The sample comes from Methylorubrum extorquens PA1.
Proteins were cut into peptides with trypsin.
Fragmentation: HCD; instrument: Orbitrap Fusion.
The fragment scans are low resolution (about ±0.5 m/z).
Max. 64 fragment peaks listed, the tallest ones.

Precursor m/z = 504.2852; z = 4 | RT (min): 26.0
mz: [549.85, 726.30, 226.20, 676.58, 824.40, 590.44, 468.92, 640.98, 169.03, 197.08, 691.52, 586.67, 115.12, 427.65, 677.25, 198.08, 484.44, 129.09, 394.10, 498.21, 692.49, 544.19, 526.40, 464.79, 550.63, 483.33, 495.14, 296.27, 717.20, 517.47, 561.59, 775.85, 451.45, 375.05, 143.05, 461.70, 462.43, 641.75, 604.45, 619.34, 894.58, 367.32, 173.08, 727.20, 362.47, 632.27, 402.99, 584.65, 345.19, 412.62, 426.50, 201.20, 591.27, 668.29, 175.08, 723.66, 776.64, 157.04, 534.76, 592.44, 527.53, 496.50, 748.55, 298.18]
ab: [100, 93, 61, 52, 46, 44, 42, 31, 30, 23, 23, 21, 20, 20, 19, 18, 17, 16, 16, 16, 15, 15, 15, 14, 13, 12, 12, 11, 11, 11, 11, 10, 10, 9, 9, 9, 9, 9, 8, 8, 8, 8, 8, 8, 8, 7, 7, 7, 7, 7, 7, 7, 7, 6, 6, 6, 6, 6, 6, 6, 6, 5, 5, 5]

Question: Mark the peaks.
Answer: y1 +R (175.08), y7(2+) (426.50), y9(2+) +EA (526.40), y10(3+) +A (375.05), y11(2+) +G (590.44), y11(3+) (394.10), y12(2+) +T (640.98), y13(2+) +A (676.58), y13(3+) (451.45), y14(2+) +V (726.30), y14(3+) (484.44), y15(2+) +V (775.85), y16(2+) +P (824.40), y16(3+) (549.85), b2 +AA (143.05), y1-H2O (157.04), a2 (115.12)

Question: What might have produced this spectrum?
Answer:
* AAPQPVVATGAEAKPTPRPR (high, 99%)

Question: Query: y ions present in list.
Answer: y1, y7, y9, y10, y11, y12, y13, y14, y15 and y16.